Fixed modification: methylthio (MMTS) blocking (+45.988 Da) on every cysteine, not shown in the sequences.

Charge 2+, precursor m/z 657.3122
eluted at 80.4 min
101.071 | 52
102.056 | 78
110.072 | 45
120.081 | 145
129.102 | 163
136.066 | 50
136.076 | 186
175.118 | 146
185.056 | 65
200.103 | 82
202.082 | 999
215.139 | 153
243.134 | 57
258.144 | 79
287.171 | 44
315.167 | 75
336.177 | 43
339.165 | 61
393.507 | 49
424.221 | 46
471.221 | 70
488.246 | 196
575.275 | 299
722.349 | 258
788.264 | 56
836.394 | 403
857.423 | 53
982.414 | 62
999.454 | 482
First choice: SNIYNFSPSER, confident
Modified residues: none | Chemical formula: C57H84N16O20 | Bond coverage: 7 of 10 | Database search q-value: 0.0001 | Source protein: Pre-mRNA-splicing helicase BRR2 (BRR2, P32639) | Protein positions: 1530-1540 | Precursor neutral mass: 1312.610 Da | Order taken from the database: S1-N2, P8-E10
Ions assigned: 175.118 y1; 488.246 y4; 575.275 y5; 722.349 y6; 836.394 y7; 999.454 y8; 202.082 b2; 315.167 b3; 471.221 y4-NH3; 982.414 y8-NH3; 185.056 b2-NH3; 287.171 a3; 102.056 Imm-E; 120.081 Imm-F; 136.076 Imm-Y

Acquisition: The sample was taken from Saccharomyces cerevisiae. The sample: material: whole cell lysate, affinity pulldown eluate; medium: YPD; time: mid-exponential phase. Protease: trypsin. Recorded on Q Exactive.